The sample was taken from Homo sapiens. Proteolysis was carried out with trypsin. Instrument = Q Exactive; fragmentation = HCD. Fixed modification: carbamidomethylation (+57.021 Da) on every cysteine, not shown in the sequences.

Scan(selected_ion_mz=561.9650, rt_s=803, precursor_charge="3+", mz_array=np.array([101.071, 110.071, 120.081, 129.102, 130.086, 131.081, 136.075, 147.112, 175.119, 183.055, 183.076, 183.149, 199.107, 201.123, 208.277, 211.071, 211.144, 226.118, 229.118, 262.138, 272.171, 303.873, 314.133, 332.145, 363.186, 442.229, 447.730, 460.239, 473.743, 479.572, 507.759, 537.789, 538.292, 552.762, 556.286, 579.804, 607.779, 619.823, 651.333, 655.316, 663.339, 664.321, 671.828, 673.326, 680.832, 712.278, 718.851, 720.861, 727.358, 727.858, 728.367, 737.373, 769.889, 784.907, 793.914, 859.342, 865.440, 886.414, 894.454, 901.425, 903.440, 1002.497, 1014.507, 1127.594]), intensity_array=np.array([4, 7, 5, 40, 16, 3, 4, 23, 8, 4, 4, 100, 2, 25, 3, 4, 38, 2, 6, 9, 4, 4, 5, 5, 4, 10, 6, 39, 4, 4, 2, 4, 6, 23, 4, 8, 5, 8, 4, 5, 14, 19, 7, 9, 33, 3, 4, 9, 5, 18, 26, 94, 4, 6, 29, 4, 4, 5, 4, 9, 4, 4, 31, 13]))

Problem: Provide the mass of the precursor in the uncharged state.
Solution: Evaluating 3 × (m/z − 1.00728) gives 1682.873 Da.

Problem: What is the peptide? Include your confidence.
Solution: PIISDRHGGYKPTDK
Match probability: 0.99
Next best: none close

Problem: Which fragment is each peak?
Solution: 110.071 is immonium H | 129.102 is y1-H2O | 130.086 is y1-NH3 | 136.075 is immonium Y | 147.112 is y1 | 183.149 is a2 | 199.107 is internal PT | 201.123 is internal IS | 211.144 is b2 | 262.138 is y2 | 314.133 is internal PTD | 363.186 is y3 | 442.229 is y4-H2O | 460.239 is y4 | 556.286 is parent-NH3+++ | 579.804 is y10++ | 671.828 is y12-H2O++ | 680.832 is y12++ | 728.367 is y13-H2O++ | 737.373 is y13++ | 784.907 is y14-H2O++ | 793.914 is y14++ | 865.440 is y8 | 1002.497 is y9